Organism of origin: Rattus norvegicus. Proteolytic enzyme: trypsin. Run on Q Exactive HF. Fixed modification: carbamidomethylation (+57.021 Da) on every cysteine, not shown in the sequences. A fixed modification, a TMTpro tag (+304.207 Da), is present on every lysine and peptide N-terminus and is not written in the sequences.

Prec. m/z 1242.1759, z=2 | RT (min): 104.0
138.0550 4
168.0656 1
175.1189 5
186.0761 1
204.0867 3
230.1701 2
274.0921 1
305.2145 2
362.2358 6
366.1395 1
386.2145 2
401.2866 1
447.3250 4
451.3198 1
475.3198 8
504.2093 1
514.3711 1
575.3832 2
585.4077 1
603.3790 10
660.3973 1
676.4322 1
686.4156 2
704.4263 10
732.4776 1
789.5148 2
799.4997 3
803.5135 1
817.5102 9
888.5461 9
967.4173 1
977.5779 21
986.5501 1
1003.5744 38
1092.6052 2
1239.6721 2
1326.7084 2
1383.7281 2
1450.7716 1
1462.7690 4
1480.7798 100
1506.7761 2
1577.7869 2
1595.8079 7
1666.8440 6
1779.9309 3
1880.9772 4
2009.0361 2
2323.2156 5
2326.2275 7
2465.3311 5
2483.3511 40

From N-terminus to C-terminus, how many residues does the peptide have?
The peptide is 21 residues long.

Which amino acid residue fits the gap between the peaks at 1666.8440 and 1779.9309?
For a gap of 113.0869, the match is leucine or isoleucine (L/I), with residue mass 113.0841.

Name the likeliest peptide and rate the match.
GIQTLADPGSFDSSAFALLLR
Probability: 99%

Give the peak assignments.
y(1)+: 175.1189
whole tag: 305.2145
b(1)+: 362.2358
y(3)+: 401.2866
a(2)+: 447.3250
b(2)+: 475.3198
int PGSFD: 504.2093
y(4)+: 514.3711
a(3)+: 575.3832
y(5)+: 585.4077
b(3)+: 603.3790
a(4)+: 676.4322
b(4)-H2O+: 686.4156
b(4)+: 704.4263
y(6)+: 732.4776
a(5)+: 789.5148
b(5)-H2O+: 799.4997
y(7)+: 803.5135
b(5)+: 817.5102
b(6)+: 888.5461
y(9)+: 977.5779
b(7)-NH3+: 986.5501
b(7)+: 1003.5744
y(10)+: 1092.6052
y(11)+: 1239.6721
y(12)+: 1326.7084
y(13)+: 1383.7281
y(14)-H2O+: 1462.7690
y(14)+: 1480.7798
b(12)+: 1506.7761
y(15)-H2O+: 1577.7869
y(15)+: 1595.8079
y(16)+: 1666.8440
y(17)+: 1779.9309
y(18)+: 1880.9772
y(19)+: 2009.0361
p+: 2483.3511

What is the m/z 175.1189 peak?
The peak at m/z 175.1189 is the ion y(1)+, which here means the last residue (R), charge 1+.

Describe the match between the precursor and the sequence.
Calculated m/z 1242.1769 implies an error of -0.8 ppm.

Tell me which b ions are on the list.
b1, b2, b3, b4, b5, b6, b7 and b12.